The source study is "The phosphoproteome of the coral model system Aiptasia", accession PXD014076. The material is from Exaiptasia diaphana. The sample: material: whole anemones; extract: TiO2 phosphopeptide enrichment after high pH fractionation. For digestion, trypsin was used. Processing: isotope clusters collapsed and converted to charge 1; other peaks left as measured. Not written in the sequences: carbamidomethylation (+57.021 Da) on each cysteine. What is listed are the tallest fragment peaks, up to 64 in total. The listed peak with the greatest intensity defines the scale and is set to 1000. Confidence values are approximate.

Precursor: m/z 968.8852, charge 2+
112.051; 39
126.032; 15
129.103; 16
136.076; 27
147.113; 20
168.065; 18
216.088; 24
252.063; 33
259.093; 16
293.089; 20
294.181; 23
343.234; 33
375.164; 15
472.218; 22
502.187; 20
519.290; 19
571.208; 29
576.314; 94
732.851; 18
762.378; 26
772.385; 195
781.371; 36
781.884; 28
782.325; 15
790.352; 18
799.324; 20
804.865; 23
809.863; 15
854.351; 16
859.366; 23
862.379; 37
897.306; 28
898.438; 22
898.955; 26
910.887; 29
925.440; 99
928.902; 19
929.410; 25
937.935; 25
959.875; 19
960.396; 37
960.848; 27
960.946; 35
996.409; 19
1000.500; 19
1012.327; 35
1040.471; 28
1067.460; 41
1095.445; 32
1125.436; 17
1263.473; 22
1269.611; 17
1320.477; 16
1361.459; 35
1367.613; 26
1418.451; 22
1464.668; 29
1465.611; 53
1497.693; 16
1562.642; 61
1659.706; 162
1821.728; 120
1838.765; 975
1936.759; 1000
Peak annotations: 129.103 y1-H2O | 136.076 Y immonium | 147.113 y1 | 294.181 y2 | 502.187 b4 | 519.290 y4 | 571.208 b5-H3PO4 | 576.314 y5 | 762.378 y7 | 799.324 b7-H3PO4 | 804.865 y14-H3PO4++ | 862.379 y15-H3PO4++ | 897.306 b7 | 925.440 y8 | 959.875 p-H2O++ | 1012.327 b8 | 1040.471 y9 | 1263.473 b11-H3PO4 | 1361.459 b11 | 1821.728 y15 | 1936.759 p
Ranking:
- DDRDS[Phospho]LDDYGEGPQFK - 99%
Modified residues: phosphorylation on S5
Molecular formula: C78H114N21O35P
Precursor error: +1.8 ppm
Share of listed intensity explained: 43%
Precursor neutral mass: 1935.756 Da
Residues whose order the peaks leave open: D2-D4, S5-D7, G10-E11, P13-Q14